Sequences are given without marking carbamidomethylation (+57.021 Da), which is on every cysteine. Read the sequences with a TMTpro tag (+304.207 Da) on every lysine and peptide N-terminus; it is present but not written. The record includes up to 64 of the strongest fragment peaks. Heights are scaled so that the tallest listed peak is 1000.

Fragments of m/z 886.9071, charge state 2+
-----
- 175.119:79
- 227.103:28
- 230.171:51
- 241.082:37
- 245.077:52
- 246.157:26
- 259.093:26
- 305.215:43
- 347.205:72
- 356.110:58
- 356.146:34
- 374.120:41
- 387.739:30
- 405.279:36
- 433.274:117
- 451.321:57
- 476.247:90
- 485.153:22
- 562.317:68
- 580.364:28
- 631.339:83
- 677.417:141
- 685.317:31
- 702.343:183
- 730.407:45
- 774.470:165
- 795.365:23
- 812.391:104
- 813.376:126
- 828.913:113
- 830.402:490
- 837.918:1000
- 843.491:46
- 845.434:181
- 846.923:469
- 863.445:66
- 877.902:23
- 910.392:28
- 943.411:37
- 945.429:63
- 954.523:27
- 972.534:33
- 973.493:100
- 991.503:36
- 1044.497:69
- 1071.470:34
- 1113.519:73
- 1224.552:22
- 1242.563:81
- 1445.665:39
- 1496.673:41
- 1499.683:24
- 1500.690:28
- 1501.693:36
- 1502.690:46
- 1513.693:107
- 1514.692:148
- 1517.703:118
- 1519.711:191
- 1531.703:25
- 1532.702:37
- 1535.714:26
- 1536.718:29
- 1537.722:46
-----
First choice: QES(ph)VDQPEETAR
Confidence: very high, 99%
Share of listed intensity explained: 58%
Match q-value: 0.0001
Protein: Spectrin beta chain (Sptbn4, Q8VIE5)
Species: Mus musculus
Interpreted peaks:
* 175.119 = y_1+
* 227.103 = int. PE
* 241.082 = int. EE-H2O
* 246.157 = y_2+
* 259.093 = int. EE
* 305.215 = tag ion
* 347.205 = y_3+
* 356.146 = int. PEE
* 405.279 = a_1+
* 433.274 = b_1+
* 476.247 = y_4+
* 562.317 = b_2+
* 631.339 = b_3-H3PO4+
* 685.317 = y_6-NH3+
* 702.343 = y_6+
* 730.407 = b_4-H3PO4+
* 812.391 = y_7-H2O+
* 813.376 = y_7-NH3+
* 830.402 = y_7+
* 837.918 = precursor-H3PO4++
* 845.434 = b_5-H3PO4+
* 877.902 = precursor-H2O++
* 943.411 = b_5+
* 945.429 = y_8+
* 973.493 = b_6-H3PO4+
* 1044.497 = y_9+
* 1071.470 = b_6+
* 1113.519 = y_10-H3PO4+
* 1242.563 = y_11-H3PO4+

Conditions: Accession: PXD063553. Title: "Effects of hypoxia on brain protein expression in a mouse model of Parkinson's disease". Sample: Mus musculus. Experimental condition: strain: C57BL/6J; material: substantia nigra; extract: phosphopeptide enrichment (Fe-NTA); method: TMTpro multiplex, Orbitrap LC-MS/MS; mixed conditions: alpha-synuclein monomer or preformed fibril injection, normoxia (21% oxygen) or hypoxia (11% oxygen). Digestion was done with trypsin. Spectra were acquired by HCD fragmentation.